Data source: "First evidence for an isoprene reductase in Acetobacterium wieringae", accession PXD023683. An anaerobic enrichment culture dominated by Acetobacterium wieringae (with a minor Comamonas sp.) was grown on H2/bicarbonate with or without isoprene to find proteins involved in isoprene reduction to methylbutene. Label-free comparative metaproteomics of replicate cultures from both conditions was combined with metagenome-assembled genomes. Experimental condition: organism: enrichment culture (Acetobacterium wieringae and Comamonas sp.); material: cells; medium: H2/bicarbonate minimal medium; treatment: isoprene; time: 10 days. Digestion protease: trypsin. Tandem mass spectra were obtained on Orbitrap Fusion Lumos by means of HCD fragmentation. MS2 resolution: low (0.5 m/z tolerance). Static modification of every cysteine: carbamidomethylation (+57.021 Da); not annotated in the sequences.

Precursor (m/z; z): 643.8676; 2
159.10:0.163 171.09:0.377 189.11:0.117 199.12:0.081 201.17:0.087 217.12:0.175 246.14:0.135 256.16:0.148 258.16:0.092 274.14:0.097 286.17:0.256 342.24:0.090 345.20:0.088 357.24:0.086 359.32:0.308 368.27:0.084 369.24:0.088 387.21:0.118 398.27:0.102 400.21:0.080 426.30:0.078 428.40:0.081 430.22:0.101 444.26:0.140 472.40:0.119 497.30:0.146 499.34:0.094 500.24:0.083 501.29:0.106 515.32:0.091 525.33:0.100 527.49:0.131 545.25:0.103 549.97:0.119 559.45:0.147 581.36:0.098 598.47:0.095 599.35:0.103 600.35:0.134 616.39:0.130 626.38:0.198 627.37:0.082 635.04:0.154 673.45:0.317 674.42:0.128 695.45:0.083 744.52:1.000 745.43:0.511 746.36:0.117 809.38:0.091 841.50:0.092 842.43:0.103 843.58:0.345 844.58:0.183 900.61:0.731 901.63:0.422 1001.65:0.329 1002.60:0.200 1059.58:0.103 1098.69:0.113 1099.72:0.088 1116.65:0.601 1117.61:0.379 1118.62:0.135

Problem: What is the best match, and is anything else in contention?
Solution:
#1 GIDTGVANSILVK (secure)

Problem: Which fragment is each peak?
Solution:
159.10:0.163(unknown) 171.09:0.377(b2) 189.11:0.117(unknown) 199.12:0.081(unknown) 201.17:0.087(unknown) 217.12:0.175(unknown) 246.14:0.135(y2) 256.16:0.148(unknown) 258.16:0.092(a3) 274.14:0.097(unknown) 286.17:0.256(b3) 342.24:0.090(y3-NH3) 345.20:0.088(unknown) 357.24:0.086(unknown) 359.32:0.308(y3) 368.27:0.084(unknown) 369.24:0.088(b4-H2O) 387.21:0.118(b4) 398.27:0.102(unknown) 400.21:0.080(unknown) 426.30:0.078(b5-H2O) 428.40:0.081(unknown) 430.22:0.101(unknown) 444.26:0.140(b5) 472.40:0.119(y4) 497.30:0.146(unknown) 499.34:0.094(unknown) 500.24:0.083(unknown) 501.29:0.106(unknown) 515.32:0.091(a6) 525.33:0.100(b6-H2O) 527.49:0.131(unknown) 545.25:0.103(unknown) 549.97:0.119(unknown) 559.45:0.147(y5) 581.36:0.098(unknown) 598.47:0.095(unknown) 599.35:0.103(unknown) 600.35:0.134(unknown) 616.39:0.130(unknown) 626.38:0.198(unknown) 627.37:0.082(unknown) 635.04:0.154(parent-H2O++) 673.45:0.317(y6) 674.42:0.128(y6 isotope) 695.45:0.083(unknown) 744.52:1.000(y7) 745.43:0.511(y7 isotope) 746.36:0.117(unknown) 809.38:0.091(unknown) 841.50:0.092(unknown) 842.43:0.103(unknown) 843.58:0.345(y8) 844.58:0.183(y8 isotope) 900.61:0.731(y9) 901.63:0.422(y9 isotope) 1001.65:0.329(y10) 1002.60:0.200(y10 isotope) 1059.58:0.103(unknown) 1098.69:0.113(y11-H2O) 1099.72:0.088(y11-H2O isotope) 1116.65:0.601(y11) 1117.61:0.379(y11 isotope) 1118.62:0.135(unknown)

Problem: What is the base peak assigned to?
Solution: The signal at m/z 744.52 is annotated y7: the last 7 residues (ANSILVK), charge 1+.

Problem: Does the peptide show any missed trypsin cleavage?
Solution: Missed cleavages: none.